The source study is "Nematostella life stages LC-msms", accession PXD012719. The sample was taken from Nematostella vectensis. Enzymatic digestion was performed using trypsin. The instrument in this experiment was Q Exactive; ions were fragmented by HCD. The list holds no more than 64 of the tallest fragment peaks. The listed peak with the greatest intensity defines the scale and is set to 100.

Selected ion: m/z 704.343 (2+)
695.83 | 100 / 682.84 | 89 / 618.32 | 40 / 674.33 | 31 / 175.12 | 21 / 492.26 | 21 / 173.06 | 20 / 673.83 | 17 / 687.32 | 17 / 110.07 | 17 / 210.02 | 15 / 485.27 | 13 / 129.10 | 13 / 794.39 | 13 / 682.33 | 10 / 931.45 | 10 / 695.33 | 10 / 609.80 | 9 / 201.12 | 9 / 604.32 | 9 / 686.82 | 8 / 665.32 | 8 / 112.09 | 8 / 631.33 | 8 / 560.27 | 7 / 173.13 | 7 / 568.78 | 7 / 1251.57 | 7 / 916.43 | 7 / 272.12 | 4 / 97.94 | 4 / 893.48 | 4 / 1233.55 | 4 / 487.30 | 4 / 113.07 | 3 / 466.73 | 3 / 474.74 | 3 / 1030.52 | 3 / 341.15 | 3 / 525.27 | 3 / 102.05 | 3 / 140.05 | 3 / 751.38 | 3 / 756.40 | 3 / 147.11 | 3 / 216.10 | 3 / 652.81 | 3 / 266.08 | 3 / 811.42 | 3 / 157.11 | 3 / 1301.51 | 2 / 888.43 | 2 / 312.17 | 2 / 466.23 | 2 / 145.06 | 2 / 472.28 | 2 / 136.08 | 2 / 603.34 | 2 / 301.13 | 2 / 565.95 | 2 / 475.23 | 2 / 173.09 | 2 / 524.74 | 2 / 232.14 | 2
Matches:
1. [Carbamyl]-EVSTHYRPYGR [90%]
Explained intensity: 52%
Protein: 3-keto-disaccharide hydrolase domain-containing protein (NEMVEDRAFT_v1g246689, A7SQ30)
Position in protein: 170-180
Neutral mass: 1406.671 Da
Order taken from the database: Y6-R7, P8-Y9
Peaks accounted for:
y1 175.12
y2 232.14
y4 492.26
y6 811.42
y7^2 474.74
y8^2 525.27
y9^2 568.78
y10^2 618.32
b1 173.06
b2 272.12
b7 916.43
y1-H2O 157.11
y4-NH3 475.23
y5-NH3 631.33
y6-NH3 794.39
y7-NH3 931.45
y7-NH3^2 466.23
y9-NH3^2 560.27
y10-NH3^2 609.80
b3-H2O 341.15
a1 145.06
a7 888.43
precursor-H2O^2 695.33
precursor-NH3^2 695.83
int HY 301.13
E immonium 102.05
H immonium 110.07
R-NH3 immonium 112.09
Y immonium 136.08